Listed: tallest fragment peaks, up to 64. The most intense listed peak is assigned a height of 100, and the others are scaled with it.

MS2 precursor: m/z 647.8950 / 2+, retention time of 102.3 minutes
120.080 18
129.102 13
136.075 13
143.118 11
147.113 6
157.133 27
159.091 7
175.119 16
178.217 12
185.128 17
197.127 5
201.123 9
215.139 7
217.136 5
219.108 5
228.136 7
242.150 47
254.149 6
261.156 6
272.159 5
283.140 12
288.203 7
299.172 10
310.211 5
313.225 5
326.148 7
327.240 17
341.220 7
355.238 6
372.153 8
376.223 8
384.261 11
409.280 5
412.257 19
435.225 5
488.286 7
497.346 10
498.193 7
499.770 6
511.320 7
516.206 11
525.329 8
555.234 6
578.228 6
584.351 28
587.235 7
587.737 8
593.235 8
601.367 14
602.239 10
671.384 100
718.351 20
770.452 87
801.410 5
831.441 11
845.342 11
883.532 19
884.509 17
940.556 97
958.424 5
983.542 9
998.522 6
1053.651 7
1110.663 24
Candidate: ALGLGLVSPAQLR
How sure: 99%
Not ruled out: n/a
Mods: none; Elemental formula: C58H103N17O16; Monoisotopic mass: 1293.7769 Da; Mass error: -1.1 ppm; Explained intensity: 56%; Cleavages seen: 9 of 12; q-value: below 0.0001; Protein: ATP synthase mitochondrial F1 complex assembly factor 1 (ATPAF1, Q5TC12); Position in protein: 33-45; Taxon: Homo sapiens
What each peak is: y1 = 175.119, y2 = 288.203, y5 = 584.351, y6 = 671.384, y7 = 770.452, y8 = 883.532, y9 = 940.556, y10 = 1053.651, y11 = 1110.663, b2 = 185.128, b3 = 242.150, b5 = 412.257, a2 = 157.133, a5 = 384.261, int. GLG = 228.136, int. LGLG = 341.220

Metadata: The sample was taken from Homo sapiens. Sample details: material: retinal pigment epithelium, organelle-enriched fraction; clinical group: no AMD (Minnesota Grading System stage 1). The peptides result from digestion with trypsin. The instrument was Orbitrap Fusion Lumos.